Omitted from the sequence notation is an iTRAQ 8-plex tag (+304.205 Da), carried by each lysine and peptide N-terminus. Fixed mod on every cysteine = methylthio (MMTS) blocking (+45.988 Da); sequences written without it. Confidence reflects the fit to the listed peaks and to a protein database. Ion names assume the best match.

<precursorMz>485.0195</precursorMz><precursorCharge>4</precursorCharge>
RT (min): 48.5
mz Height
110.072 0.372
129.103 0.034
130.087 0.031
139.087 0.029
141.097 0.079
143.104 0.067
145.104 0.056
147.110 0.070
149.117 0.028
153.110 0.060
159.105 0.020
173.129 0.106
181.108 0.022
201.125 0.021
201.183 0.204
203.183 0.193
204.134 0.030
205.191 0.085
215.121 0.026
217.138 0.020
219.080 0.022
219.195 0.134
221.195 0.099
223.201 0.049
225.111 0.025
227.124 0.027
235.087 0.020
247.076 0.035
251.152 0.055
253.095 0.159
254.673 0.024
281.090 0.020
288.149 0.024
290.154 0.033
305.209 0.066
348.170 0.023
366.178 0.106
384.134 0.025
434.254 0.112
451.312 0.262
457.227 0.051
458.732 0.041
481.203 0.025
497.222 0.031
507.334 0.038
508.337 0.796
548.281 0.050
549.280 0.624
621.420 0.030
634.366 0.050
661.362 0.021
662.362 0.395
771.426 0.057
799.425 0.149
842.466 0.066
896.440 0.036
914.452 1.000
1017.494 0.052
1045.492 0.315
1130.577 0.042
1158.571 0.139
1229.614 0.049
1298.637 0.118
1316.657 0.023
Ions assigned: 451.312 y1; 508.337 y2; 254.673 y2^2; 621.420 y3; 434.254 b1; 549.280 b2; 662.362 b3; 799.425 b4; 914.452 b5; 1045.492 b6; 1158.571 b7; 1229.614 b8; 1316.657 b9; 896.440 b5-H2O; 1298.637 b9-H2O; 634.366 a3; 771.426 a4; 1017.494 a6; 1130.577 a7; 219.080 internal DM-CO; 247.076 internal DM; 253.095 internal HD; 366.178 internal DLH; 384.134 internal HDM; 481.203 internal DLHD; 110.072 H immonium; 305.209 whole tag
Rank 1: EDLHDMLASLGK [almost certain]
Modified residues: only the fixed ones | Molecular formula: C70[13C]14H141N21[15N]2O26S | Precursor error: -3.1 ppm | Share of listed intensity explained: 72% | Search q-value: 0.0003 | Residues the ladder does not order: none

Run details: Sample organism: Homo sapiens. Proteins were cut into peptides with trypsin. The mass spectrometer used for acquisition was TripleTOF 5600.